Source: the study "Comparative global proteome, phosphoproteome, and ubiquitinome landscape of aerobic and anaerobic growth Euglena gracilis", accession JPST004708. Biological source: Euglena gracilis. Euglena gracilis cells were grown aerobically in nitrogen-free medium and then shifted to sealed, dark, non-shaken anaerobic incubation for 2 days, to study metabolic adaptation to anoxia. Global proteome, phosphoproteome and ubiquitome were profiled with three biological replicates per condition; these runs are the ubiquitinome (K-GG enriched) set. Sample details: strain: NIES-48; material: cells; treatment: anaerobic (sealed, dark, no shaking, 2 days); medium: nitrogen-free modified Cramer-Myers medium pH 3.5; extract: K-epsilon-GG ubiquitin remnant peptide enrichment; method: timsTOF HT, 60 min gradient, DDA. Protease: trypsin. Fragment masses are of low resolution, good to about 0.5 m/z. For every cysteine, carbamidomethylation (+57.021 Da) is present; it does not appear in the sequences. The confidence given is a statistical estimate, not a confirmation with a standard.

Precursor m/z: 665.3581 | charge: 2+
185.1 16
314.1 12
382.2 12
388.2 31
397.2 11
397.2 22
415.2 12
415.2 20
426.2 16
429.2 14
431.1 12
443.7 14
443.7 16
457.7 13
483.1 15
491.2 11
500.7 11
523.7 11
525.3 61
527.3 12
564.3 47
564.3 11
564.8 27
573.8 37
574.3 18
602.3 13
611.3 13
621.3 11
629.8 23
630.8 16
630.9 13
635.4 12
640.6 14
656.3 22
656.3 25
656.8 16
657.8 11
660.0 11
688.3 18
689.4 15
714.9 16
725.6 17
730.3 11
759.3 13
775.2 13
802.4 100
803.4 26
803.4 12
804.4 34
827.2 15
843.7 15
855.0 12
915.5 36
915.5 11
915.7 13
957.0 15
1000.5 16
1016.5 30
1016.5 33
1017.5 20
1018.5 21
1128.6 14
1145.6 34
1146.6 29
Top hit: ALETLNYHQIK
Match confidence: 0.99
Elemental formula: C60H96N16O18; Calculated mass: 1328.7089 Da; Explained intensity: 48%; From protein: Polyadenylate-binding protein (PABP1A, A0AA51UB21); Protein positions: 68-78; Measured neutral mass: 1328.702 Da
Fragment annotation: [(185.1, "b2"), (314.1, "b3"), (388.2, "y3"), (397.2, "b4-H2O"), (415.2, "b4"), (525.3, "y4"), (564.3, "y9-H2O^2"), (573.8, "y9^2"), (629.8, "y10^2"), (656.3, "parent-H2O^2"), (688.3, "y5"), (802.4, "y6"), (803.4, "y6 iso1"), (915.5, "y7"), (1016.5, "y8"), (1017.5, "y8 iso1"), (1128.6, "y9-NH3"), (1145.6, "y9"), (1146.6, "y9 iso1")]